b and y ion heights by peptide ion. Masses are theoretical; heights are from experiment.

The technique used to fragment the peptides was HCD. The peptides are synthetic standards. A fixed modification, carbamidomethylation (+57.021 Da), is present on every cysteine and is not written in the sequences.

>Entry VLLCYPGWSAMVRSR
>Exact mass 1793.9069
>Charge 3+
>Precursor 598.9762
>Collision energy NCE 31
mz,relative abundance,Annotation
175.119,31,y1
213.160,375,b2
262.151,7,y2
326.244,45,b3
403.719,11,y7++
418.252,4,y3
486.274,22,b4
496.758,10,y8++
517.320,6,y4
525.269,36,y9++
573.795,713,y10++
648.361,6,y5
655.327,457,y11++
719.398,9,y6
735.342,795,y12++
746.391,13,b6
791.885,999,y13++
806.430,14,y7
848.427,110,y14++
1049.531,9,y9
1146.584,22,y10
1147.560,15,b10
$$$$

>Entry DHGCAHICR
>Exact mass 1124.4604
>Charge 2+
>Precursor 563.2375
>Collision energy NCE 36
mz,relative abundance,Annotation
175.119,296,y1
253.093,759,b2
335.150,93,y2
505.724,171,y8++
585.293,116,y4
656.330,123,y5
816.360,154,y6
873.382,999,y7
$$$$

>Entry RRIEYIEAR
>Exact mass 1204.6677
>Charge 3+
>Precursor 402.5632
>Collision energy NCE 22
mz,relative abundance,Annotation
157.108,16,b2++
175.119,40,y1
244.645,15,y4++
246.156,431,y2
278.172,111,b4++
359.703,22,b5++
375.199,88,y3
416.245,55,b6++
480.767,999,b7++
488.283,76,y4
516.285,126,b8++
525.291,65,y8++
651.346,82,y5
$$$$

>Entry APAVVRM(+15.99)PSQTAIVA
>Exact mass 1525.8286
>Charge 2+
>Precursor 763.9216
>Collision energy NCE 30
mz,relative abundance,Annotation
169.097,115,b2
189.123,205,y2
240.134,119,b3
302.207,29,y3
339.203,131,b4
438.271,33,b5
527.279,127,b10++
577.803,626,b11++
594.372,59,b6
613.322,999,b12++
669.864,298,b13++
719.398,42,b14++
741.408,121,b7
1053.551,71,b10
1154.599,60,b11
1225.636,255,b12
1338.720,154,b13
$$$$

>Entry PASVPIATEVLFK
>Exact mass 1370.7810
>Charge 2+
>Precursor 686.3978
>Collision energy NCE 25
mz,relative abundance,Annotation
147.113,30,y1
169.097,148,b2
256.129,218,b3
294.181,29,y2
355.198,430,b4
407.265,11,y3
452.250,14,b5
506.334,17,y4
509.303,100,y9++
558.837,9,y10++
635.376,12,y5
636.372,9,b7
736.424,30,y6
807.461,42,y7
920.545,31,y8
1017.598,999,y9
1116.666,34,y10
1203.698,125,y11
1274.735,34,y12
$$$$

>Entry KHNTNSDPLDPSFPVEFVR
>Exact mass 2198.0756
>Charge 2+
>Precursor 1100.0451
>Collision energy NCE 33
mz,relative abundance,Annotation
175.119,50,y1
266.161,92,b2
274.187,7,y2
380.204,37,b3
421.256,52,y3
481.252,29,b4
550.298,24,y4
595.295,30,b5
682.327,21,b6
746.420,149,y6
797.354,273,b7
893.488,31,y7
980.520,9,y8
1007.490,28,b9
1035.998,68,y18++
1077.573,999,y9
1122.517,249,b10
1192.600,47,y10
1402.737,243,y12
1453.671,8,b13
$$$$